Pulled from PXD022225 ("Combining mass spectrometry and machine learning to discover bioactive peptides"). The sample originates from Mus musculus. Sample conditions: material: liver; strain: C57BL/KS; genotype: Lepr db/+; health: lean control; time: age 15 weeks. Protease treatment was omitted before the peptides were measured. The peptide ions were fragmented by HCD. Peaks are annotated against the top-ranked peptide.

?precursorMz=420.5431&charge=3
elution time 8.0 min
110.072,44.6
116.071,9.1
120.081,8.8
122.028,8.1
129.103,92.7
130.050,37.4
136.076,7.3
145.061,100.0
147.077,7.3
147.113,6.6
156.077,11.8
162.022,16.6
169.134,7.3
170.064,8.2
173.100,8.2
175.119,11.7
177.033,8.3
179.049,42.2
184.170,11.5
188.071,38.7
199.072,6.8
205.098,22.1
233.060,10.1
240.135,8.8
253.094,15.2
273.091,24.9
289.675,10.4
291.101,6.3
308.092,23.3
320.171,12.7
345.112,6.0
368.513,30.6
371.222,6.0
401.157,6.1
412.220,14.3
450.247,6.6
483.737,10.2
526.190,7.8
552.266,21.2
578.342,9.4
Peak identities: 147.08 [y1+]; 450.25 [y3+]; 578.34 [y4+]; 289.68 [y4++]; 552.27 [y9++]; 368.51 [y9+++]; 205.10 [b4++]; 130.05 [y1-NH3+]; 129.10 [a2+]; 110.07 [Imm-H]; 120.08 [Imm-F]
Interpretation: GVHDASDKRFQ 0.99
Elemental formula: C53H82N18O18
Mass error: +1.6 ppm
Matched intensity: 39%
Observed mass: 1258.607 Da